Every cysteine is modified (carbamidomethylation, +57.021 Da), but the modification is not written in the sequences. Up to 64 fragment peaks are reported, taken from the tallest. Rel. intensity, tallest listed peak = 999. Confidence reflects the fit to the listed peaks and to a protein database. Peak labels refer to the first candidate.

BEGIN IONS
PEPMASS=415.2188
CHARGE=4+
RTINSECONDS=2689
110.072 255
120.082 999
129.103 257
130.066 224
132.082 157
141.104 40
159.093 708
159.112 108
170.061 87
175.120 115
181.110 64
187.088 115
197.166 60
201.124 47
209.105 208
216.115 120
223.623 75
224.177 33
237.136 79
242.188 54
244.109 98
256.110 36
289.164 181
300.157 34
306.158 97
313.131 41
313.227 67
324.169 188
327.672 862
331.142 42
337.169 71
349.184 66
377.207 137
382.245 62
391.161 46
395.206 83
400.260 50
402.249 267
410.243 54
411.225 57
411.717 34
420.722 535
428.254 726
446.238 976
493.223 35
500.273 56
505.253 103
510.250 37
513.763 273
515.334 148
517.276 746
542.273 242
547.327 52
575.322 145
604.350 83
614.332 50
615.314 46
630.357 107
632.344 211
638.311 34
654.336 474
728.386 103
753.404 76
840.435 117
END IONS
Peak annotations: y1 = 175.120; y3 = 349.184; y4 = 446.238; y4 2+ = 223.623; y5 = 517.276; y6 = 654.336; y6 2+ = 327.672; y7 = 753.404; y7 2+ = 377.207; y8 = 840.435; y8 2+ = 420.722; y9 2+ = 513.763; y10 2+ = 542.273; b2 = 242.188; b3 = 313.227; b4 = 428.254; b5 = 575.322; b6 = 632.344; y8-H2O 2+ = 411.717; y9-NH3 2+ = 505.253; b2-H2O = 224.177; b4-H2O = 410.243; b4-NH3 = 411.225; b6-H2O = 614.332; b6-NH3 = 615.314; a4 = 400.260; a5 = 547.327; a6 = 604.350; internal HA-CO = 181.110; internal HA = 209.105; internal GW-CO = 216.115; internal VH = 237.136; internal GW = 244.109; internal IAD = 300.157; internal HAP = 306.158; internal GWS-H2O = 313.131; internal SVH = 324.169; internal GWS = 331.142; internal ADFG = 391.161; internal SVHA = 395.206; internal WSVH = 510.250; immonium H = 110.072; immonium F = 120.082; immonium W = 159.093
Putative peptide: KIADFGWSVHAPSSR
Confidence in the match: 99%
Alternative assignments: -
Modifications: none; Formula: C75H112N22O21; Calculated mass: 1656.8372 Da; Mass error: +5.3 ppm; Explained intensity: 81%; From protein: Aurora kinase A (AURKA, O14965); Location: 271-285; Precursor neutral mass: 1656.846 Da; Order not fixed by the main ion series: K1-I2

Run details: The analysed material came from Homo sapiens. Note that fragmentation was by HCD.